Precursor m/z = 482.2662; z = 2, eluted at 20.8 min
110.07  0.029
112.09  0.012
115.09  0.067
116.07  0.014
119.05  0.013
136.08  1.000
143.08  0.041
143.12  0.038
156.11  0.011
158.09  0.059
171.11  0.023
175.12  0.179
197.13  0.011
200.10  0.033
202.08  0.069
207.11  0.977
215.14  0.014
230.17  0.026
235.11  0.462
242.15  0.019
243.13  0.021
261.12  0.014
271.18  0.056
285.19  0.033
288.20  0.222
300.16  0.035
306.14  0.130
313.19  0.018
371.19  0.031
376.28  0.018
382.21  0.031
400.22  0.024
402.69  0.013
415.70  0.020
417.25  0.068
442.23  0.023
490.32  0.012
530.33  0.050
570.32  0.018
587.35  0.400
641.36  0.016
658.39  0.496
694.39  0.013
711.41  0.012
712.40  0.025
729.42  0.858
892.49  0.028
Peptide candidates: {"AYAAGIELR": 0.99}
Modifications: none
Matched intensity: 94%
Backbone bonds with an ion: 8 of 8
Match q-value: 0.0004
Stretches of unproven order: none
Fragment assignments: 136.08 imm Y, 207.11 a2, 729.42 y7, 658.39 y6, 235.11 b2, 587.35 y5, 288.20 y2, 175.12 y1, 306.14 b3, 417.25 y3, 115.09 internal AA-28, 158.09 y1-17, 271.18 y2-17, 530.33 y4, 143.08 internal AA, 143.12 internal GI-28, 300.16 internal GIE, 200.10 internal AAG, 371.19 internal AGIE, 892.49 y8, 712.40 y7-17, 400.22 y3-17, 171.11 internal GI, 243.13 internal IE, 242.15 internal AGI, 570.32 y5-17, 313.19 internal AAGI, 641.36 y6-17, 215.14 internal IE-28, 711.41 y7-18, 112.09 imm R-17

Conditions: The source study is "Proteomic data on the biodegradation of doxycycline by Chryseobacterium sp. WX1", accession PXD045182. Sample from Chryseobacterium sp. P567. Conditions of this sample: strain: WX1; material: cells; time: 24 h; medium: doxycycline degradation medium. The proteins were cleaved with trypsin. Mass spectrometer Orbitrap Exploris 480, fragmentation HCD.